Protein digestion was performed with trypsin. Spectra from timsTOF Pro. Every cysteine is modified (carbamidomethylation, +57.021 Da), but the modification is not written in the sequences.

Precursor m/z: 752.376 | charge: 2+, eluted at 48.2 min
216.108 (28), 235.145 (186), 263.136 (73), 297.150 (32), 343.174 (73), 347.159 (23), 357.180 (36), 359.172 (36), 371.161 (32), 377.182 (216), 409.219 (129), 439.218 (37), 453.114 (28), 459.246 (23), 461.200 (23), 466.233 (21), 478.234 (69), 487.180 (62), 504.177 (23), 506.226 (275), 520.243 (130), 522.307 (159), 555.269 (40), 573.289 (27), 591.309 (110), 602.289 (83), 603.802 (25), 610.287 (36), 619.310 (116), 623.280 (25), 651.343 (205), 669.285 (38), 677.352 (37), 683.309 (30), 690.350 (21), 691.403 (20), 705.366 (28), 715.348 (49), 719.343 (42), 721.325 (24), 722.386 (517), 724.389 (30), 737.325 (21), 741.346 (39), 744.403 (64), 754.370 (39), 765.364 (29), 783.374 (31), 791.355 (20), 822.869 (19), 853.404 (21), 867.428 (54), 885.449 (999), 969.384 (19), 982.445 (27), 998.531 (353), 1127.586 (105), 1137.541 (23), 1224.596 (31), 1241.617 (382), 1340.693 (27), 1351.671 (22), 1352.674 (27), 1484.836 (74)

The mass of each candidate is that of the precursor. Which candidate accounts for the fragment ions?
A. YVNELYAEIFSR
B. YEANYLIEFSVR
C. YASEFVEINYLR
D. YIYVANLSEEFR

Answer: A
Matching b and y ions: 15 for A, 2 for B, 1 for C and 1 for D.

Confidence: confident
Ions assigned: 235.145 a_2 | 263.136 b_2 | 357.180 internal NEL | 359.172 b_3-H2O | 377.182 b_3 | 409.219 y_3 | 506.226 b_4 | 520.243 internal NELY | 522.307 y_4 | 602.289 b_5-NH3 | 619.310 b_5 | 651.343 y_5 | 705.366 y_6-NH3 | 722.386 y_6 | 853.404 b_7 | 867.428 y_7-H2O | 885.449 y_7 | 982.445 b_8 | 998.531 y_8 | 1127.586 y_9 | 1224.596 b_10-H2O | 1241.617 y_10 | 1340.693 y_11